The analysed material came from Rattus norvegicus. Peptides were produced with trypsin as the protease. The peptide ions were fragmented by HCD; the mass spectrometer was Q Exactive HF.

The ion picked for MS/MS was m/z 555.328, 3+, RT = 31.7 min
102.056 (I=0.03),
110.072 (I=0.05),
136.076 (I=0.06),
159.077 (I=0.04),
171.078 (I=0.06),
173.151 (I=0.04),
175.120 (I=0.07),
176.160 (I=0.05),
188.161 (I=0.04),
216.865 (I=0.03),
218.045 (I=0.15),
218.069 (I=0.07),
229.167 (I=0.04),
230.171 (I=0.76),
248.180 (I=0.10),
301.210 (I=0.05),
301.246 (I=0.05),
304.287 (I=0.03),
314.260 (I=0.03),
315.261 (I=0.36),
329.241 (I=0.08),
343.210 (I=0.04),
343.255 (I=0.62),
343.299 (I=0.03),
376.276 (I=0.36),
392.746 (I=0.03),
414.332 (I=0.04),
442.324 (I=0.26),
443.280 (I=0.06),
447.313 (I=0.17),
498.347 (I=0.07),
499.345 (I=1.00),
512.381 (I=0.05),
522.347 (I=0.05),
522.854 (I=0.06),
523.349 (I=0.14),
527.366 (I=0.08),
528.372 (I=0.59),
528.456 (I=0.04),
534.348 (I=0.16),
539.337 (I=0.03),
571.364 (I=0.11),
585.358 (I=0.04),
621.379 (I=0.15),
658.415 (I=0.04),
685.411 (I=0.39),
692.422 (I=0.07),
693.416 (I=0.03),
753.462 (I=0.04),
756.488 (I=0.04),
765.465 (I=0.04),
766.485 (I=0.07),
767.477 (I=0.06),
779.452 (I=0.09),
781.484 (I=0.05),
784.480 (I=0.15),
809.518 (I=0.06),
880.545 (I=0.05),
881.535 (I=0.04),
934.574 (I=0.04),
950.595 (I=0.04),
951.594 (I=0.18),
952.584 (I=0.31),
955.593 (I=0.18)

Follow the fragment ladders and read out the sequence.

The precursor sits at m/z 555.328 with charge 3+, so the neutral mass is 1662.962 Da.

For the y series, read from the C-terminus and start from water plus a proton (19.018):
y1 376.276: +357.258 = K(+229.16)
y2 447.313: +71.037 = A
y3 534.348: +87.035 = S
y4 621.379: +87.031 = S
y5 692.422: +71.043 = A
y6 779.452: +87.030 = S
From the final y ion to the full peptide (MH+): 884.52 = an open gap

The b-ion series, read from the N-terminus, with a start of 1.007 (one proton):
b1 329.241: +328.234 = V with the terminal +229.16
b2 442.324: +113.083 = L/I
b3 571.364: +129.040 = E
b4 685.411: +114.047 = N
b5 784.480: +99.069 = V

b 784.480 plus y 779.452 differs from the neutral mass plus two protons by 101.04 = T

Result: [+229.1629]-VIENVTSASSAK[+229.1629], 1662.956 Da (calculated). Caveat: nothing in these steps tells L from I.

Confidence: near certain, 99%
Peak labels: 102.056 -> immonium E, 230.171 -> tag ion, 301.246 -> a1, 329.241 -> b1, 376.276 -> y1, 414.332 -> a2, 442.324 -> b2, 447.313 -> y2, 534.348 -> y3, 571.364 -> b3, 621.379 -> y4, 685.411 -> b4, 692.422 -> y5, 756.488 -> a5, 779.452 -> y6, 784.480 -> b5